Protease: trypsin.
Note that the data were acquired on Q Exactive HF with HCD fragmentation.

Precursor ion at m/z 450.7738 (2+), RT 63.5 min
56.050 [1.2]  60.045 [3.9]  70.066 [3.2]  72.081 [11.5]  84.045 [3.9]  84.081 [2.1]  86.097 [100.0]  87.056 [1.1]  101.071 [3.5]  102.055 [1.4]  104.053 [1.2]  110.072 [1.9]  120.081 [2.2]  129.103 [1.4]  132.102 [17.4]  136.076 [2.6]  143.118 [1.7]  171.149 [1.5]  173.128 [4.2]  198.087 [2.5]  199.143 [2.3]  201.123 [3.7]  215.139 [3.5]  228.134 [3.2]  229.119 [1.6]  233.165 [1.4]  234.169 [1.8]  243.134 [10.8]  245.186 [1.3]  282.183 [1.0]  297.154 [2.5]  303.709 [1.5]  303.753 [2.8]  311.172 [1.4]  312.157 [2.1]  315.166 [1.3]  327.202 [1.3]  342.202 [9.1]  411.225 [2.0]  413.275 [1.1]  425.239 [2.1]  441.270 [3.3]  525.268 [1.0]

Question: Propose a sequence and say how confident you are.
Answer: IEVVQSLL
ID confidence: 95%
Lower-ranked matches: none in contention

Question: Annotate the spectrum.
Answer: imm(L/I) = 86.10 | y(1) = 132.10 | imm(V) = 72.08 | b(2) = 243.13 | b(3) = 342.20 | internal SL-CO = 173.13 | imm(S) = 60.05 | imm(E-H2O) = 84.05 | internal SL = 201.12 | a(2) = 215.14 | imm(Q) = 101.07 | b(4) = 441.27 | internal VQ = 228.13 | internal VQS-H2O = 297.15 | internal VV = 199.14 | internal EV = 229.12 | internal VV-CO = 171.15 | imm(E) = 102.06 | y(2) = 245.19 | internal VQS = 315.17 | internal VVQ = 327.20 | a(4) = 413.28